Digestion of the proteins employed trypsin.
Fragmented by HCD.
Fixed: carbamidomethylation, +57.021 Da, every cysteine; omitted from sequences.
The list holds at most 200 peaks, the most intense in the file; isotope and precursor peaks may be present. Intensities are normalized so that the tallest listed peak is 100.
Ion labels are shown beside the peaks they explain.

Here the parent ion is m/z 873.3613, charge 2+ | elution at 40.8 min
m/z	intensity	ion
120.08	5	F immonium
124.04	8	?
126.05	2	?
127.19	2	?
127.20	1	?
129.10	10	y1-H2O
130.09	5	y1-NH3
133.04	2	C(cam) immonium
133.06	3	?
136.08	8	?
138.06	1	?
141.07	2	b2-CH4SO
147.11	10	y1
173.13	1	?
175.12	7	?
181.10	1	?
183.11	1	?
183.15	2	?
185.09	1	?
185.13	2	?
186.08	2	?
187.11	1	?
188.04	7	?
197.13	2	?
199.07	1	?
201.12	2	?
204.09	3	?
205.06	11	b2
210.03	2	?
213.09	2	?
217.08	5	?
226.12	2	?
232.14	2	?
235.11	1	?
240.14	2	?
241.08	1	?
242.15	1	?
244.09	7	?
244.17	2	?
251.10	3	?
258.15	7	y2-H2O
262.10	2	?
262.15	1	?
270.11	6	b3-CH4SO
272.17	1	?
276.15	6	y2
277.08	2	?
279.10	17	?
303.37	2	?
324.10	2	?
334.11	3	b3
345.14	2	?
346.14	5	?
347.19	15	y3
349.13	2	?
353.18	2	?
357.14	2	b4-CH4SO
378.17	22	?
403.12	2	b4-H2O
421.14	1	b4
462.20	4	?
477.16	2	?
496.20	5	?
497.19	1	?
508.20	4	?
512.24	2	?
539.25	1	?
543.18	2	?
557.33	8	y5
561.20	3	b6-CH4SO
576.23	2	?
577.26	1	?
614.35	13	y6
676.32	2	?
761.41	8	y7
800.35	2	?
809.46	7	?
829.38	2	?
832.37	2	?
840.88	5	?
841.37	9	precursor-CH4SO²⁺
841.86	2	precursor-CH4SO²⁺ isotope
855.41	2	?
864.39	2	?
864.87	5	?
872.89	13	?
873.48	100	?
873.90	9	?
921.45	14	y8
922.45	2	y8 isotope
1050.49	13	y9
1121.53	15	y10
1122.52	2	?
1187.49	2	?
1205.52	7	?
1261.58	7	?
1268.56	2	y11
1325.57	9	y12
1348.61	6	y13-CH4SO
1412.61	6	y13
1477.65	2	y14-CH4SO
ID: GM(ox)ESGM(ox)AECFGPIAEK
Confidence: 99%
Modifications: oxidation on M2 and oxidation on M6
Formula: C71H112N18O27S3
Calculated monoisotopic mass: 1744.7106 Da
Precursor error: -1.5 ppm
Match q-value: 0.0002
Observed mass: 1744.708 Da